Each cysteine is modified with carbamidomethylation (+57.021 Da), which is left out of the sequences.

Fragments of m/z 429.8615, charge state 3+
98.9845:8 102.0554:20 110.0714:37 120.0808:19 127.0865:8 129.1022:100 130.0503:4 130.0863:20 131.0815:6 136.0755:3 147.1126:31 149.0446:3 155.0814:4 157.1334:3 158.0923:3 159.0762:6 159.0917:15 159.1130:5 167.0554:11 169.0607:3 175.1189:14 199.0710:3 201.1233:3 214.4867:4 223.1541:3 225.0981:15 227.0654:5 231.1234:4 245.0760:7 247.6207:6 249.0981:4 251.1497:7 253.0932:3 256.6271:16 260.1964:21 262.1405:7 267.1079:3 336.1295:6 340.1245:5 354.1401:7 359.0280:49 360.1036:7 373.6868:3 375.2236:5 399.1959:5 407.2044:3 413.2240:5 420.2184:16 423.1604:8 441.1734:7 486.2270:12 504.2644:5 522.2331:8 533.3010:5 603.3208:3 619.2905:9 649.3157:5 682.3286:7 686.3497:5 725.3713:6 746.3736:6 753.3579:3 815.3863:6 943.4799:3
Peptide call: SEHSVEDEDLK (0.99)
Error: +0.0 ppm
Protein: Uncharacterized protein (DPMN_031732, A0A9D4M0H8)
Protein positions: 42-52
Organism: Dreissena polymorpha
Measured neutral mass: 1286.563 Da
Order not fixed by the main ion series: S1-H3, V5-E6
Interpreted peaks: [(102.0554, "immonium E"), (110.0714, "immonium H"), (129.1022, "y1-H2O+"), (130.0863, "y1-NH3+"), (147.1126, "y1+"), (199.0710, "b2-H2O+"), (260.1964, "y2+"), (336.1295, "b3-H2O+"), (354.1401, "b3+"), (360.1036, "DED internal"), (375.2236, "y3+"), (423.1604, "b4-H2O+"), (441.1734, "b4+"), (504.2644, "y4+"), (522.2331, "b5-H2O+"), (619.2905, "y5+")]
Probable co-eluting peptide: TGWKESISHDK (3+), giving b2+ 159.0762, y2+ 262.1405, y3+ 399.1959, y4+ 486.2270, y6+ 686.3497, y7+ 815.3863, y8+ 943.4799

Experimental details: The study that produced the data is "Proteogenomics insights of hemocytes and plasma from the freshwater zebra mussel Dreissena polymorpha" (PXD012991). Sample organism: Dreissena polymorpha. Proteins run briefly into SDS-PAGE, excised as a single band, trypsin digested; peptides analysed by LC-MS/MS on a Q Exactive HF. Protease used: trypsin.